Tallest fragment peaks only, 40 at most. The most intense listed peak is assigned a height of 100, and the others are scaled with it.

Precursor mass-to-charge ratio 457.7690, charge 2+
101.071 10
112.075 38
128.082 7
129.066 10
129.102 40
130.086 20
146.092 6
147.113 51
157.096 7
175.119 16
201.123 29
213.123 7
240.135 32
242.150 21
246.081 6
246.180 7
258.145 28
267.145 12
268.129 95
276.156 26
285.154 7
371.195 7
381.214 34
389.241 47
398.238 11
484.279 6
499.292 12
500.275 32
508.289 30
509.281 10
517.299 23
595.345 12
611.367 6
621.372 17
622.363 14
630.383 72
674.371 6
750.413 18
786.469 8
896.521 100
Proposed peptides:
1) QK[+27.9949]LQLEK | 90%
PTMs: formylation on K2
Chemical formula: C40H71N11O13
Bonds covered: 6 of 6
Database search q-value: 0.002
Explained peaks: 268.129 b2-NH3; 630.383 y5; 147.113 y1; 389.241 y3; 129.102 y1-H2O; 381.214 b3-NH3; 500.275 y4-NH3; 508.289 b4-H2O; 258.145 y2-H2O; 276.156 y2; 517.299 y4; 242.150 internal-LQ; 130.086 y1-NH3; 750.413 b6-H2O; 621.372 b5-H2O; 622.363 b5-NH3; 499.292 y4-H2O; 267.145 b2-H2O; 398.238 b3; 509.281 b4-NH3; 101.071 a1; 786.469 y6; 285.154 b2; 371.195 internal-QLE; 484.279 internal-LQLE

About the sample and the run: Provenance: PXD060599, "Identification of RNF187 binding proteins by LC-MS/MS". The sample material stems from Homo sapiens. The study asks which proteins bind the E3 ubiquitin ligase RNF187 in human spermatogonial stem cells. A human spermatogonial stem cell line was transfected with either a GFP control plasmid or a Flag-RNF187 plasmid. Anti-Flag immunoprecipitates were analysed by in-gel digestion and label-free LC-MS/MS. Sample details: strain: human spermatogonial stem cell line; material: cell lysate immunoprecipitate; treatment: Flag-RNF187 bait (anti-Flag IP); genotype: overexpression of Flag-RNF187; medium: DMEM/F-12 with 10% FBS; extract: anti-Flag immunoprecipitation, in-gel tryptic digest. The enzyme used for digestion was trypsin. Acquisition instrument: Orbitrap Fusion Lumos. The software merged each recognised isotope cluster into one peak at charge 1.